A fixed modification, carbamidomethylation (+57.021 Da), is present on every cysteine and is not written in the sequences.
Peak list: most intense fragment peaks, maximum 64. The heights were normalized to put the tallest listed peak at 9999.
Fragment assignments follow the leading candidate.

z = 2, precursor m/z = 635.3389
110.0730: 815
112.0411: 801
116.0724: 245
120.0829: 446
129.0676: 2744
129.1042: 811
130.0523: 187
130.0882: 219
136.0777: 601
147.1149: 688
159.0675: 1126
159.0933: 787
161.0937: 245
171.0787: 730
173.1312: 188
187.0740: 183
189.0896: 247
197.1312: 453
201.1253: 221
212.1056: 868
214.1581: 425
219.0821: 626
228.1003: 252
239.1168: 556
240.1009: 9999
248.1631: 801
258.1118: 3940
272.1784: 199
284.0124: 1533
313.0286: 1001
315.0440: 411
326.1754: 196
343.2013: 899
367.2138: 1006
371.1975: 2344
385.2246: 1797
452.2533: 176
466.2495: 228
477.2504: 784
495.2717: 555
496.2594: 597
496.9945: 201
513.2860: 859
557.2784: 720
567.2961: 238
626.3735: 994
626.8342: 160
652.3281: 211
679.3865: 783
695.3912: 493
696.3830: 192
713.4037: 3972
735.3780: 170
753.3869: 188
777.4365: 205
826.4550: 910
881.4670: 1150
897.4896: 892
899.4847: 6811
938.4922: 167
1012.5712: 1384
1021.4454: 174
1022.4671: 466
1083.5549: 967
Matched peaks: 147.1149 is y1 +K, 248.1631 is y2 +T, 385.2246 is y3 +H, 513.2860 is y4 +Q, 626.3735 is y5 +I, 713.4037 is y6 +S, 899.4847 is y7 +W, 1012.5712 is y8 +I, 130.0523 is b1 +[Acetyl]-S, 258.1118 is b2 +Q, 371.1975 is b3 +I, 557.2784 is b4 +W, 129.1042 is y1-H2O, 130.0882 is y1-NH3, 367.2138 is y3-H2O, 495.2717 is y4-H2O, 496.2594 is y4-NH3, 695.3912 is y6-H2O, 696.3830 is y6-NH3, 881.4670 is y7-H2O, 240.1009 is b2-H2O, 343.2013 is a3, 626.8342 is parent-NH3(2+), 173.1312 is internal-SI-CO, 201.1253 is internal-SI, 239.1168 is internal-HT, 466.2495 is internal-SIQH, 110.0730 is Imm-H, 159.0933 is Imm-W
Assignment: [Acetyl]-SQIWSIQHTK
Certainty: 0.99
PTMs: acetylation on the N-terminus | Molecular formula: C57H88N16O17 | Bonds covered: 9 of 9 | Protein match: Fc receptor-like protein 3 (FCRL3, Q96P31) | Neutral mass: 1268.663 Da | Order taken from the database: none

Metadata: The sample was sourced from Homo sapiens. Fragmentation was done with HCD.